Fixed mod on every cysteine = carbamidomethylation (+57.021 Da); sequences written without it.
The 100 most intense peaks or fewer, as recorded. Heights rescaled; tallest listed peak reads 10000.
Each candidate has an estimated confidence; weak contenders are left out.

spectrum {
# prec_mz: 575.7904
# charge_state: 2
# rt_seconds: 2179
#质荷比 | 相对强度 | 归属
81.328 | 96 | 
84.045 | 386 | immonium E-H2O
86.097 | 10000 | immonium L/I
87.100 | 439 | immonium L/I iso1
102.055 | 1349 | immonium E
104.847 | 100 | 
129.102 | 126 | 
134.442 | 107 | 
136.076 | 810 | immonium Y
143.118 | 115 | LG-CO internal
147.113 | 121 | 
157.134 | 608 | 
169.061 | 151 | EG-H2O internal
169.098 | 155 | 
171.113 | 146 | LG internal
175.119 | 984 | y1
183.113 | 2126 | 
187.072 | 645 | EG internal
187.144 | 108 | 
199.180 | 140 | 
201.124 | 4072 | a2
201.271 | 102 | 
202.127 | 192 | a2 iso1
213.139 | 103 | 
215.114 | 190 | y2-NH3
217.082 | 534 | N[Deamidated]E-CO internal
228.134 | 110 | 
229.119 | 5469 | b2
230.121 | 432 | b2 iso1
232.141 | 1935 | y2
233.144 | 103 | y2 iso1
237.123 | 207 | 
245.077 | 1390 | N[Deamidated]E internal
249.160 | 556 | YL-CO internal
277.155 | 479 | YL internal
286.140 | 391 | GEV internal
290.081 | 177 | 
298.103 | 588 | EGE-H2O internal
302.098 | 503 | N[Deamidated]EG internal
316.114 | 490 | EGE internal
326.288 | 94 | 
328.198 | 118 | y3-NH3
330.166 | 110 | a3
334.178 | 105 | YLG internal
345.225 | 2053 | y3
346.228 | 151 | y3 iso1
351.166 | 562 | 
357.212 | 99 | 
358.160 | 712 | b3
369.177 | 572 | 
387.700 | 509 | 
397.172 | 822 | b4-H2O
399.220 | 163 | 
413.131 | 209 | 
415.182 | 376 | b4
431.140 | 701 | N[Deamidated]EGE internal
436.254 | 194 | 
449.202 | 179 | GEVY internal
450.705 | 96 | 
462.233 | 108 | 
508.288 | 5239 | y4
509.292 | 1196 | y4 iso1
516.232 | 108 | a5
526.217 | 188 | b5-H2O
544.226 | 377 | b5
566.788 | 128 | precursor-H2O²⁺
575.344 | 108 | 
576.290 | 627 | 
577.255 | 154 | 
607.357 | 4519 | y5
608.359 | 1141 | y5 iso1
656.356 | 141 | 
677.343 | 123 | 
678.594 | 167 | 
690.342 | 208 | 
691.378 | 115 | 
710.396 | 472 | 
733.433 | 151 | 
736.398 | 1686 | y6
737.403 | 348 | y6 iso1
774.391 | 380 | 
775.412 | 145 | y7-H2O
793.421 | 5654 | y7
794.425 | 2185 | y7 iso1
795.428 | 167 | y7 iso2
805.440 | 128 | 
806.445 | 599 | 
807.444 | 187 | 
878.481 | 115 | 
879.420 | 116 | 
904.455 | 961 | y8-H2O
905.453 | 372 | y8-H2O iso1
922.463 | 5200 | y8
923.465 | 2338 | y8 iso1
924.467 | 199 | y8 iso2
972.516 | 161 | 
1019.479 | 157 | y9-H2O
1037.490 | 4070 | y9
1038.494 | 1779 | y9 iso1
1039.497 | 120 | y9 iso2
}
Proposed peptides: {"LN[Deamidated]EGEVYLGR": "99%"}
PTMs: deamidation on N2
Elemental formula: C50H79N13O18
Error: -0.3 ppm
Intensity explained: 87%
Neutral mass: 1149.566 Da

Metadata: The sample material stems from Synechocystis sp. PCC 6803 substr. GT-I. The protease here was trypsin. Instrument: Q Exactive HF, HCD.